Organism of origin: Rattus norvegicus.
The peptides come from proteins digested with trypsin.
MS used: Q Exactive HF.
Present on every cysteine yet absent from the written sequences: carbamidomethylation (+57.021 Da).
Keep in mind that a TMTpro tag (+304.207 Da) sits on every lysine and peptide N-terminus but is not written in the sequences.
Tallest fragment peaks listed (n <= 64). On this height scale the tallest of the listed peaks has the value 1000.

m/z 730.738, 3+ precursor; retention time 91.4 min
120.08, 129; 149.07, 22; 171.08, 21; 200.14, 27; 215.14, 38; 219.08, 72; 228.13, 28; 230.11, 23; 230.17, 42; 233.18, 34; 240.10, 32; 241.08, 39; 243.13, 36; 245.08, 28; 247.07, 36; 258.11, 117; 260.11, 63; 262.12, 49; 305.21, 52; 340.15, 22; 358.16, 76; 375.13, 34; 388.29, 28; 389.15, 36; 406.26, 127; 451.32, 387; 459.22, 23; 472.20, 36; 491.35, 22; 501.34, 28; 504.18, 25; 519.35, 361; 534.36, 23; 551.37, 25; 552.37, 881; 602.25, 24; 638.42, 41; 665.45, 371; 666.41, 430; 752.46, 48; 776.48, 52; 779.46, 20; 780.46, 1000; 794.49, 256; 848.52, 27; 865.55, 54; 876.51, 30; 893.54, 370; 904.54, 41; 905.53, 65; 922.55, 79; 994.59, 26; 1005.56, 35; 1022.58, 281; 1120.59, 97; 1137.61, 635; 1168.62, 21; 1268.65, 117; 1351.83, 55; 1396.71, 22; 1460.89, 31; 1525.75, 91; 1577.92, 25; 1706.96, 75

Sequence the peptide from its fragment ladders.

With m/z 730.738 and charge 3+, the precursor has a neutral mass of 2189.192 Da.

y series (read from the C-terminus; start 19.018, water plus a proton):
y1 451.32: +432.30 = K(+304.21)
y2 552.37: +101.05 = T
y3 665.45: +113.08 = L/I
y4 794.49: +129.04 = E
y5 922.55: +128.06 = Q
y7 1168.62: +246.07 = possibly D + M (order not shown)
End of the y ladder to MH+: 1021.58 = a gap (residues unknown)

In the b series, reading runs from the N-terminus and begins at a proton (1.007):
b1 406.26: +405.25 = T with the terminal +304.21
b2 519.35: +113.09 = L/I
b3 666.41: +147.06 = F
b4 780.46: +114.05 = N
b5 893.54: +113.08 = L/I
b6 1022.58: +129.04 = E
b7 1137.61: +115.03 = D
b8 1268.65: +131.04 = M
b9 1396.71: +128.06 = Q
b10 1525.75: +129.04 = E
Delta mass, final b ion to full peptide (MH+ minus water): 646.44 = a gap (residues unknown)

Assigned peptide TLFNLEDMQEITK, theoretical mass 2189.190 Da. The ladders do not distinguish L from I.

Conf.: confident, 99%
Assigned peaks: 451.32: y1 +K; 552.37: y2 +T; 665.45: y3 +I; 794.49: y4 +E; 922.55: y5 +Q; 1168.62: y7 +DM; 406.26: b1 +T; 519.35: b2 +L; 666.41: b3 +F; 780.46: b4 +N; 893.54: b5 +L; 1022.58: b6 +E; 1137.61: b7 +D; 1268.65: b8 +M; 1396.71: b9 +Q; 1525.75: b10 +E; 534.36: y2-H2O; 776.48: y4-H2O; 904.54: y5-H2O; 905.53: y5-NH3; 501.34: b2-H2O; 876.51: b5-NH3; 1005.56: b6-NH3; 1120.59: b7-NH3; 491.35: a2; 638.42: a3; 752.46: a4; 865.55: a5; 994.59: a6; 200.14: int NL-CO; 215.14: int IT; 219.08: int DM-CO; 228.13: int NL; 230.11: int QE-CO; 240.10: int QE-H2O; 243.13: int LE; 245.08: int ED; 247.07: int DM; 258.11: int QE; 260.11: int MQ; 262.12: int FN; 340.15: int LED-H2O; 358.16: int LED; 375.13: int DMQ; 389.15: int MQE; 472.20: int NLED; 504.18: int EDMQ; 120.08: immonium F; 305.21: whole tag